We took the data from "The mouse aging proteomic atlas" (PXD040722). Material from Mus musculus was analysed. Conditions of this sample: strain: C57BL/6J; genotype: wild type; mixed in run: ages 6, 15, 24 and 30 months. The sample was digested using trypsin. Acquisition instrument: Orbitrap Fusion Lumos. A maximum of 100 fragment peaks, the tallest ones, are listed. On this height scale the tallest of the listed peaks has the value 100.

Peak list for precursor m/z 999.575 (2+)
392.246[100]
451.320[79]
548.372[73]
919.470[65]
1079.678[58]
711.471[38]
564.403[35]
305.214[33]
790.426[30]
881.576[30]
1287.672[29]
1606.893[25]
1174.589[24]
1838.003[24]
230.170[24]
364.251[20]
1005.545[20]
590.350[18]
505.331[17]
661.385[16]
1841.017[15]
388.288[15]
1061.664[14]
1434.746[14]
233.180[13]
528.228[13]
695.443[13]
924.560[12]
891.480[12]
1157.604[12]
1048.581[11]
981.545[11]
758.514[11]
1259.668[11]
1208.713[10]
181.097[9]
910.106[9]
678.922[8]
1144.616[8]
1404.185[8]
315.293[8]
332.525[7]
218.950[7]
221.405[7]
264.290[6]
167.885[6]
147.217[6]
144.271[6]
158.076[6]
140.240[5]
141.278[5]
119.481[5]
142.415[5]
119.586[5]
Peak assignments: y1+ 451.320; y2+ 564.403; y3+ 711.471; y5+ 881.576; y7+ 1079.678; y8+ 1208.713; y12+ 1606.893; b1+ 392.246; b3+ 590.350; b4+ 661.385; b5+ 790.426; b6+ 919.470; b9+ 1174.589; b10+ 1287.672; b11+ 1434.746; y7-H2O+ 1061.664; a1+ 364.251; a6+ 891.480; int. PTAEE 528.228; intact tag 305.214
Putative IDs:
#1 (tmtpro)-SPTAEEPTGIFLK(tmtpro)	0.99
Modified residues: a TMTpro tag on the N-terminus and a TMTpro tag on K13
Calculated mass: 1997.1330 Da
Intensity explained: 62%
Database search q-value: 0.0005
Source protein: Myosin-binding protein C, fast-type (Mybpc2, Q5XKE0)
Position in protein: 40-52
Taxon: Mus musculus
Observed mass: 1997.135 Da
Peptide ends: one end was not made by the enzyme